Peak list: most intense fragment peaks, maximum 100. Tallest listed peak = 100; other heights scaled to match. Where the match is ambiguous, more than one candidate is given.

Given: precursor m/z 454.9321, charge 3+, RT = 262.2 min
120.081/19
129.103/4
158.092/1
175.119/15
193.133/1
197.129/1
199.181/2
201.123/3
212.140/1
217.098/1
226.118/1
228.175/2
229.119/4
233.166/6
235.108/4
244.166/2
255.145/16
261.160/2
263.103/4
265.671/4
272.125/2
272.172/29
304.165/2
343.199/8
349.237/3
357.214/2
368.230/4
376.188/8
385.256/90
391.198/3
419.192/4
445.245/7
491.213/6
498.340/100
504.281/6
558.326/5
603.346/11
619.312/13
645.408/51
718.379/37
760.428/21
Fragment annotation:
imm(F)	120.081
y1-NH3	158.092
y1	175.119
y3++	193.133
DL-CO internal	201.123
DL internal	229.119
LF-CO internal	233.166
FD-CO internal	235.108
y2-NH3	255.145
LF internal	261.160
FD internal	263.103
y2	272.172
b3	343.199
KDL internal	357.214
y3-NH3	368.230
DLF internal	376.188
y3	385.256
DLFD internal	491.213
y4	498.340
KDLF internal	504.281
b5	603.346
y5	645.408
b6	718.379
Peptide candidates:
1. VKDLFDFILPR (confidence 0.99)
PTMs: none; Formula: C66H103N15O16; Calculated mass: 1361.7707 Da; Matched intensity: 84%; Bond coverage: 7 of 10; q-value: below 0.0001; Observed mass: 1361.774 Da; Order not shown by the fragments: V1-D3, L4-F5

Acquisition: The study covers Homo sapiens and Toxoplasma gondii RH. The sample: strain: RH AP2XII-1 mAID / AP2XI-2 mAID; material: infected human foreskin fibroblast cells; genotype: AP2XII-1 and AP2XI-2 conditional double knockdown (auxin-inducible degron); treatment: indole-3-acetic acid (AP2 depletion); time: 48 h; medium: DMEM with 10% fetal bovine serum. enzyme=trypsin. The instrument used was Q Exactive HF.